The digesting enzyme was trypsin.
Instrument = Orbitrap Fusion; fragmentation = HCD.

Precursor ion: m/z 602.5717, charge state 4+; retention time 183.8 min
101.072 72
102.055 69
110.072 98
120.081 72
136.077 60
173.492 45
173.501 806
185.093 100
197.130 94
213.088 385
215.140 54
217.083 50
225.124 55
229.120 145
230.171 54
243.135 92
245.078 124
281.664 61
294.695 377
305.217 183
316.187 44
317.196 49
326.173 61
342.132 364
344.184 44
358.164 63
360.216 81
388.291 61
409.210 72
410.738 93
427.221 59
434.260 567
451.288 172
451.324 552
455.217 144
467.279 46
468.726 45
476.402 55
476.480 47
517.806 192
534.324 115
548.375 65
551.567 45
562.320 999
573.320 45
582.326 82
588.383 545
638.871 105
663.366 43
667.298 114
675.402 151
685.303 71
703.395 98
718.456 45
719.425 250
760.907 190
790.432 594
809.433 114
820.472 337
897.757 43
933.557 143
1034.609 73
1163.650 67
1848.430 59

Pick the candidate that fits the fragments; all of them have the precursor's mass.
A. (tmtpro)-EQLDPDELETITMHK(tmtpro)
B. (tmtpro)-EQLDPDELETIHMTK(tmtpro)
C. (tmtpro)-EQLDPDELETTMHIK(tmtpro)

Answer: A
b and y ions with a match: 21 for A, 17 for B and 15 for C.

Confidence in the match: secure
What each peak is: y1 = 451.324, y2 = 588.383, y2(2+) = 294.695, y3 = 719.425, y3(2+) = 360.216, y4 = 820.472, y4(2+) = 410.738, y5 = 933.557, y5(2+) = 467.279, y6 = 1034.609, y6(2+) = 517.806, y7 = 1163.650, y7(2+) = 582.326, y8(2+) = 638.871, y9(2+) = 703.395, y10(2+) = 760.907, y11(2+) = 809.433, b1 = 434.260, b2 = 562.320, b3 = 675.402, b4 = 790.432, y7-18(2+) = 573.320, a2 = 534.324, int(DP-28) = 185.093, int(TI-18) = 197.130, int(DP) = 213.088, int(TI) = 215.140, int(DE-28) = 217.083, int(EL-18) = 225.124, int(LD) = 229.120, int(EL) = 243.135, int(DE) = 245.078, int(TIT) = 316.187, int(LDP) = 326.173, int(PDE) = 342.132, int(LET) = 344.184, int(DEL) = 358.164, int(PDEL) = 455.217, imm Q = 101.072, imm E = 102.055, imm H = 110.072, cleaved tag = 305.217